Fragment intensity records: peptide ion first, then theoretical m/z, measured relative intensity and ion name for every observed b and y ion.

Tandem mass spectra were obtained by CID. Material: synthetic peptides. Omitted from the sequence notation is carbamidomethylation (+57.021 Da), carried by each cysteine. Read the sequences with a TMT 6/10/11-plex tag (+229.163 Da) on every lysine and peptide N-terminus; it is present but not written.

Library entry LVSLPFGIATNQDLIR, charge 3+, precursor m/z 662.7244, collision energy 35
288.203	27	y(2)
343.254	3	b(1)
379.711	3	y(6)++
401.287	15	y(3)
430.235	18	y(7)++
442.323	12	b(2)
465.754	21	y(8)++
516.314	30	y(4)
522.296	15	y(9)++
529.355	94	b(3)
550.807	24	y(10)++
624.341	21	y(11)++
642.439	94	b(4)
644.373	52	y(5)
672.867	9	y(12)++
729.409	94	y(13)++
758.416	55	y(6)
859.463	100	y(7)
886.560	36	b(6)
930.500	58	y(8)
943.581	88	b(7)
1056.666	48	b(8)
1100.606	6	y(10)
1127.703	9	b(9)

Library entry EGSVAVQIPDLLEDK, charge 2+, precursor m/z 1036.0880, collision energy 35
359.213	6	b(1)
376.276	30	y(1)
416.234	3	b(2)
491.303	10	y(2)
503.266	16	b(3)
602.335	25	b(4)
620.345	9	y(3)
673.372	45	b(5)
733.429	8	y(4)
772.440	39	b(6)
828.474	2	y(13)++
846.513	46	y(5)
900.499	79	b(7)
961.540	6	y(6)
1013.583	68	b(8)
1058.593	100	y(7)
1171.677	25	y(8)
1225.663	23	b(10)
1299.736	18	y(9)
1338.747	4	b(11)
1398.804	16	y(10)
1451.831	4	b(12)
1469.841	17	y(11)
1568.910	3	y(12)
1580.873	5	b(13)
1655.942	2	y(13)
1695.900	15	b(14)
1712.963	4	y(14)

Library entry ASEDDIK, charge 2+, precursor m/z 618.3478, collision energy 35
301.207	12	b(1)
360.210	4	y(4)++
376.276	17	y(1)
388.239	5	b(2)
489.360	100	y(2)
517.282	10	b(3)
632.309	34	b(4)
719.414	8	y(4)
747.336	84	b(5)
848.456	4	y(5)
860.420	10	b(6)
935.488	13	y(6)

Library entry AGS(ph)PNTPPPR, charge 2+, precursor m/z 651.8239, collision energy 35
272.172	2	y(2)
301.207	3	b(1)
358.229	3	b(2)
369.224	4	y(3)
466.277	82	y(4)
473.213	1	y(8)++
501.724	1	y(9)++
525.227	5	b(3)
567.325	10	y(5)
622.280	13	b(4)
736.323	6	b(5)
778.421	100	y(7)
837.371	6	b(6)
1002.440	1	y(9)
1031.476	1	b(8)
1128.529	2	b(9)

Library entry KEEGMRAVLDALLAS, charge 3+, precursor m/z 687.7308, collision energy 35
630.860	3	b(7)++
736.937	2	b(9)++
794.450	5	b(10)++
829.969	22	b(11)++
872.509	3	y(9)
886.511	100	b(12)++
943.053	47	b(13)++
978.571	2	b(14)++

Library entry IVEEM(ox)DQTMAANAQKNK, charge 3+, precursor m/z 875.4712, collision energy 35
343.254	33	b(1)
571.365	33	b(3)
580.861	33	y(6)++
700.408	33	b(4)
831.972	100	y(11)++
847.443	33	b(5)
962.470	67	b(6)
1027.524	33	y(14)++
1141.580	100	y(16)++
1160.715	33	y(6)

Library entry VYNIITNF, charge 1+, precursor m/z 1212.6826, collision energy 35
492.302	12	b(2)
606.345	52	b(3)
607.345	4	y(5)
719.429	83	b(4)
832.513	100	b(5)
884.451	2	y(7)
933.561	51	b(6)
1047.604	53	b(7)

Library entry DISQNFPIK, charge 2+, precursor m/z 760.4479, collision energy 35
345.197	34	b(1)
376.276	40	y(1)
458.281	18	b(2)
489.360	5	y(2)
545.313	14	b(3)
586.413	100	y(3)
673.372	21	b(4)
733.481	32	y(4)
787.415	47	b(5)
847.524	22	y(5)
934.483	67	b(6)
975.582	9	y(6)
1031.536	7	b(7)
1062.615	35	y(7)
1144.620	23	b(8)
1175.699	15	y(8)

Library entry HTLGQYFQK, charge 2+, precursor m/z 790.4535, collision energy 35
367.229	36	b(1)
376.276	28	y(1)
383.724	1	b(5)++
465.256	1	b(6)++
468.277	28	b(2)
504.334	22	y(2)
538.790	2	b(7)++
581.361	34	b(3)
602.819	1	b(8)++
607.343	1	y(8)++
638.382	16	b(4)
651.403	43	y(3)
766.441	40	b(5)
814.466	43	y(4)
929.504	25	b(6)
942.525	18	y(5)
999.546	97	y(6)
1076.573	22	b(7)
1112.630	62	y(7)
1204.631	28	b(8)
1213.678	100	y(8)

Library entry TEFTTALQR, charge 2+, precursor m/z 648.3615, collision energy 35
303.178	14	y(2)
331.218	25	b(1)
416.262	12	y(3)
460.260	78	b(2)
487.299	14	y(4)
588.346	20	y(5)
607.329	29	b(3)
689.394	31	y(6)
708.377	24	b(4)
809.424	35	b(5)
836.462	98	y(7)
880.461	100	b(6)
965.505	57	y(8)
993.545	78	b(7)
1121.604	59	b(8)

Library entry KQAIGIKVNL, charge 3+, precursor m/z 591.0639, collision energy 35
294.218	12	b(1)++
358.247	35	b(2)++
393.766	100	b(3)++
436.792	42	y(6)++
450.308	77	b(4)++
478.818	31	b(5)++
528.853	8	y(8)++
535.360	27	b(6)++
702.471	27	y(4)
713.989	27	b(7)++
715.487	12	b(2)
763.523	8	b(8)++
786.524	8	b(3)
815.555	8	y(5)
872.577	69	y(6)
899.608	8	b(4)
956.629	4	b(5)
985.661	19	y(7)
1056.698	8	y(8)
1069.713	4	b(6)
1184.756	4	y(9)

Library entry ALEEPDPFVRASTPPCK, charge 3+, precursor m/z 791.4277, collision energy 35
301.207	1	b(1)
376.276	1	y(1)
414.291	2	b(2)
543.334	4	b(3)
633.359	1	y(3)
672.377	10	b(4)
692.377	2	b(10)++
730.412	7	y(4)
744.913	100	y(11)++
769.429	4	b(5)
771.412	3	b(12)++
821.936	2	b(13)++
831.460	1	y(5)
850.953	4	y(13)++
884.456	65	b(6)
915.474	3	y(14)++
918.492	1	y(6)
979.996	2	y(15)++
989.529	2	y(7)
999.004	1	b(16)++
1036.538	1	y(16)++